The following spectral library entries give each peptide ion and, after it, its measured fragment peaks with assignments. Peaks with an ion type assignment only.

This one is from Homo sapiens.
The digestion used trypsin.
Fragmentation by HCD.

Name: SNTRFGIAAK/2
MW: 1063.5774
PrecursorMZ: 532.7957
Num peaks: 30
129.1021 100 y1-H2O
130.0860 60 y1-NH3
143.0813 4 internal AA
147.1125 97 y1
185.0555 4 b2-NH3
200.1386 13 y2-H2O
201.1229 6 y2-NH3
202.0820 11 b2
218.1495 55 y2
289.1862 28 y3
332.1635 4 b6^2
388.7044 5 b7^2
415.2184 5 b8-H2O^2
424.2235 5 b8^2
459.2296 10 b4
459.2934 9 y5
489.2794 6 y9^2
523.7897 9 p-H2O^2
524.2812 7 p-NH3^2
606.3610 5 y6
646.2912 3 b6-NH3
663.3215 19 b6
748.4079 21 a7
759.3778 4 b7-NH3
776.4025 52 b7
819.4454 33 a8
847.4381 79 b8
863.5101 5 y8
890.4827 47 a9
918.4764 69 b9
Posterior probability: 0.99

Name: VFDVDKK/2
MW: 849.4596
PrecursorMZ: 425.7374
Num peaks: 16
120.0809 100 imm F
129.1023 83 y1-H2O
130.0863 18 y1-NH3
147.1125 43 y1
219.1490 78 a2
247.1437 14 b2
275.2073 58 y2
330.1294 8 internal DVD
362.1712 15 b3
376.2039 8 y6^2
390.2338 12 y3
477.1971 12 internal FDVD
489.3029 23 y4
586.3214 8 y5-H2O
604.3295 77 y5
751.3979 70 y6
Posterior probability: 0.99